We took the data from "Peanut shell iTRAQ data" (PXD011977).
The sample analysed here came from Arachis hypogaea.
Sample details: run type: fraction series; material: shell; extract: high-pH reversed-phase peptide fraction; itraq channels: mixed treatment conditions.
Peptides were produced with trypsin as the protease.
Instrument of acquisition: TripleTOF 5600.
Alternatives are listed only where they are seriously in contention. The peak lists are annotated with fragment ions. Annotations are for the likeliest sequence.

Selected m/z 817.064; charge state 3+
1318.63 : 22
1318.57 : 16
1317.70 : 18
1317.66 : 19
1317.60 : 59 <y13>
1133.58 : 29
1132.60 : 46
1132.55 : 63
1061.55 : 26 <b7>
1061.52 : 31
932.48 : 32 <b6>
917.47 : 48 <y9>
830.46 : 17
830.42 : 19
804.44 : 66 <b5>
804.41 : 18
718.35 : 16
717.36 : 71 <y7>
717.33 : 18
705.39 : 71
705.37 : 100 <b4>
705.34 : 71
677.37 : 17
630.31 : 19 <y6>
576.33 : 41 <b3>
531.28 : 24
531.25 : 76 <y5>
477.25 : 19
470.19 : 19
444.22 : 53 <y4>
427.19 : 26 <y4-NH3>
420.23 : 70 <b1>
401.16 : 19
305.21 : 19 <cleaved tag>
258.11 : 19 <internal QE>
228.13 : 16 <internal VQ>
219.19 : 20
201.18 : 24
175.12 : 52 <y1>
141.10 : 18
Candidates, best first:
#1 [+304.2054]-N[+0.9840]GVEVQEAPSSESISVSPGDR: 99%
Modified residues: an iTRAQ 8-plex tag on the N-terminus and deamidation on N1
Molecular formula: C94[13C]7H165N28[15N]O41
Matched intensity: 56%
Backbone bonds with an ion: 13 of 20
Precursor neutral mass: 2448.170 Da
Stretches of unproven order: G2-V3, P9-E12, S13-I14, P18-D20